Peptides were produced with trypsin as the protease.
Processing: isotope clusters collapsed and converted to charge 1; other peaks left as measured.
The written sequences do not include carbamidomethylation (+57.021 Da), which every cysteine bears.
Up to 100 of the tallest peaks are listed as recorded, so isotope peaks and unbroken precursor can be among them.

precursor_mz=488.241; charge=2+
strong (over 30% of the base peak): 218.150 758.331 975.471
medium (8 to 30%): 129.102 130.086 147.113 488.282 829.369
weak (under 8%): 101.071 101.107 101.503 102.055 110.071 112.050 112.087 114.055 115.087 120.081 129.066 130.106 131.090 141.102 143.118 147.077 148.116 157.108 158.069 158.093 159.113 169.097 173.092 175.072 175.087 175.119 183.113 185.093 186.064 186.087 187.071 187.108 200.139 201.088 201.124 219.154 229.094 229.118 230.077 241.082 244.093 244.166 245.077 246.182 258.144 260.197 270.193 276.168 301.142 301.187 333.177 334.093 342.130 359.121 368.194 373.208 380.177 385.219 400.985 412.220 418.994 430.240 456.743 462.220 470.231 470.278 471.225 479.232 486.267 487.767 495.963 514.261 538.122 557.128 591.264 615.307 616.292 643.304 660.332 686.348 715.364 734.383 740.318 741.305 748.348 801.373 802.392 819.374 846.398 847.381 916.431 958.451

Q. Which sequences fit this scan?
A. RLDEEDAK (0.98)

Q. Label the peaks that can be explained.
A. K immonium at 101.107, E immonium at 102.055, R-17 immonium at 112.087, y1-18 at 129.102, y1-17 at 130.086, y1-18 isotope at 130.106, y1-17 isotope at 131.090, y1 at 147.113, y1 isotope at 148.116, internal DA at 187.071, y2-18 at 200.139, y2-17 at 201.124, y2 at 218.150, y2 isotope at 219.154, internal LD at 229.118, internal DE at 245.077, b2 at 270.193, y3 at 333.177, b3-17 at 368.194, b3 at 385.219, y4 at 462.220, precursor-18^2+ at 479.232, a4 at 486.267, b4 at 514.261, y5 at 591.264, a5 at 615.307, b5 at 643.304, b6-18 at 740.318, b6-17 at 741.305, b6 at 758.331, a7 at 801.373, y7 at 819.374, b7 at 829.369, precursor at 975.471

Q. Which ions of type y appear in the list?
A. y1, y2, y3, y4, y5 and y7.